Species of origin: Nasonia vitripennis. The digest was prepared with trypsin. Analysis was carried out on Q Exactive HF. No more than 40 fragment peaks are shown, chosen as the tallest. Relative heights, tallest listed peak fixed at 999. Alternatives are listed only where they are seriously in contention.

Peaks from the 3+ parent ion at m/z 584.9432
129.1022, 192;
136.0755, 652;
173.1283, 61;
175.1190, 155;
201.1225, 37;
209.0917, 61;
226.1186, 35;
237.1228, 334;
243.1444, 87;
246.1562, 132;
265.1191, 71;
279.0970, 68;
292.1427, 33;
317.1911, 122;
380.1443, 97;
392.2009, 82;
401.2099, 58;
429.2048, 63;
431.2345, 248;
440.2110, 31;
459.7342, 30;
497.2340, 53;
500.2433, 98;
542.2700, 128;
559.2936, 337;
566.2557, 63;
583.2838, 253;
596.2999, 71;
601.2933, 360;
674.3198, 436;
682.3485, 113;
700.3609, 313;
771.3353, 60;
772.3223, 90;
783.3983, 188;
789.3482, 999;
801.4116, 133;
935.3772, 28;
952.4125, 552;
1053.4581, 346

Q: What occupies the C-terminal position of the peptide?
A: Arginine, written R.

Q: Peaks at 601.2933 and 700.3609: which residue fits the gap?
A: The residue matching the gap of 99.0676 is valine (V), residue mass 99.0684.

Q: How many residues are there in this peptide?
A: Residue count: 16.

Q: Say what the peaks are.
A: {"y1 +R": 175.1190, "y2 +A": 246.1562, "y3 +A": 317.1911, "y4 +N": 431.2345, "y5 +Q": 559.2936, "y6 +D": 674.3198, "y7 +D": 789.3482, "y8 +Y": 952.4125, "y9 +T": 1053.4581, "b2 +NK": 243.1444, "b4 +GE": 429.2048, "b5 +A": 500.2433, "b6 +T": 601.2933, "b7 +V": 700.3609, "b8 +T": 801.4116, "b8^2": 401.2099, "y5-NH3": 542.2700, "y7-H2O": 771.3353, "y7-NH3": 772.3223, "y8-NH3": 935.3772, "b2-NH3": 226.1186, "b6-H2O": 583.2838, "b6-H2O^2": 292.1427, "b7-H2O": 682.3485, "b8-H2O": 783.3983, "b8-H2O^2": 392.2009, "internal TV-CO": 173.1283, "internal TV": 201.1225, "internal TY-CO": 237.1228, "internal TY": 265.1191, "internal YD": 279.0970, "internal TYD": 380.1443, "Y immonium": 136.0755}

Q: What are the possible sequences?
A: NKGEATVTYDDQNAAR
How sure: 98%

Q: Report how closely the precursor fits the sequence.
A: +0.2 ppm, based on a calculated m/z of 584.9431.

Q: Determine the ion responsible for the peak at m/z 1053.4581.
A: mz=1053.4581; ion=y9; description=the last 9 residues (TYDDQNAAR), charge 1+

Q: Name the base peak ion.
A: m/z 789.3482 is due to y7, that is, the last 7 residues (DDQNAAR), charge 1+.